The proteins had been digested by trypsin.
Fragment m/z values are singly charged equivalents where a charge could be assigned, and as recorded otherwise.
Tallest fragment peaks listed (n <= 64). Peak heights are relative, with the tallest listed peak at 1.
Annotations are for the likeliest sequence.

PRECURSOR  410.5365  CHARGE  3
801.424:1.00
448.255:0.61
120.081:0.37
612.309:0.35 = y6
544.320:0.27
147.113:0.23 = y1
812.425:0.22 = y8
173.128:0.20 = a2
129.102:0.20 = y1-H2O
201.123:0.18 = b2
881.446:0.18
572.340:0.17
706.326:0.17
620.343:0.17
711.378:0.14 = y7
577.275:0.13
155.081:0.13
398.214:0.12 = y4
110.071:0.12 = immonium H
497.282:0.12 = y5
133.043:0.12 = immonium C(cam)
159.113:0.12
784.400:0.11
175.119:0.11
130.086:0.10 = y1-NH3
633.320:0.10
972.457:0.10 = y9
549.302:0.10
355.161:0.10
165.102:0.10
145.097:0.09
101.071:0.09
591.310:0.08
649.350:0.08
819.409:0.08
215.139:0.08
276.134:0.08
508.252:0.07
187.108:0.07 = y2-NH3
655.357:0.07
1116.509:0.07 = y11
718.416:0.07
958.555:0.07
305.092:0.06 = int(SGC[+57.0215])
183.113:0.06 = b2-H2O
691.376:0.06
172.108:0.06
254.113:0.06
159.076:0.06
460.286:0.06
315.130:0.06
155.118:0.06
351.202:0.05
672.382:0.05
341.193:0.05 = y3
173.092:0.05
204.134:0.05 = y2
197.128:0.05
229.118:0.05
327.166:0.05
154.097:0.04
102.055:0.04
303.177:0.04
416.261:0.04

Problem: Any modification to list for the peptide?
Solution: Yes. Modification list: carbamidomethylation on C4.

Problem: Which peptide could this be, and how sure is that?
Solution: ISGC[+57.0215]TVDVGHGK
Conf.: 0.99